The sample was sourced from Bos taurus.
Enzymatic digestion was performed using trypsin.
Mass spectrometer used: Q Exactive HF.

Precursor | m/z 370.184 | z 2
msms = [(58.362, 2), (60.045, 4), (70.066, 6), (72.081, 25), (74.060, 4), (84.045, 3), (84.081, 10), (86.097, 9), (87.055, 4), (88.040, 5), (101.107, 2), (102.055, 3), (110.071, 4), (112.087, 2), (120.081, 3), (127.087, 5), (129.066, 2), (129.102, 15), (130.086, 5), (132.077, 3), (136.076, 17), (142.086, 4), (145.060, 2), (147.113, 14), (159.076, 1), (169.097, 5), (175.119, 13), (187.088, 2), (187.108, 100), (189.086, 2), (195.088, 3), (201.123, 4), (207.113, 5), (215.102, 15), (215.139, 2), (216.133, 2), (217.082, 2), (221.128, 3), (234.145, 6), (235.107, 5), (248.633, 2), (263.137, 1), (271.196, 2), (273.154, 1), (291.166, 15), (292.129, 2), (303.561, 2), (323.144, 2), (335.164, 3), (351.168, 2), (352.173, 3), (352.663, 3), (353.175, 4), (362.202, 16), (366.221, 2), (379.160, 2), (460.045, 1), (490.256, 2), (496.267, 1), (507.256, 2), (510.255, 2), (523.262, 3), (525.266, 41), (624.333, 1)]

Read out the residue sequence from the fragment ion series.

Converting the precursor at m/z 370.184 (2+) to neutral mass gives 738.353 Da.

The y-ion series, read from the C-terminus, with a start of 19.018 (water plus a proton):
y1 147.113: +128.095 = K
y2 234.145: +87.032 = S
y3 291.166: +57.021 = G
y4 362.202: +71.036 = A
y5 525.266: +163.064 = Y
y6 624.333: +99.067 = V
Taking the last y ion from MH+ leaves 115.03 = D

With a calculated mass of 738.355 Da, DVYAGSK is the matched peptide.

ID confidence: firm
Explained peaks: {"a2": 187.108, "y5": 525.266, "immonium V": 72.081, "immonium Y": 136.076, "y4": 362.202, "y3": 291.166, "b2": 215.102, "y1-H2O": 129.102, "y1": 147.113, "immonium K-NH3": 84.081, "y2": 234.145, "y1-NH3": 130.086, "int YA": 235.107, "a1": 88.040, "int YA-CO": 207.113, "immonium S": 60.045, "y5-H2O": 507.256, "int YAGS": 379.160, "int YAG": 292.129, "y2-H2O": 216.133, "immonium K": 101.107, "int AG": 129.066, "int GS": 145.060, "y3-H2O": 273.154, "y6": 624.333, "y5++": 263.137}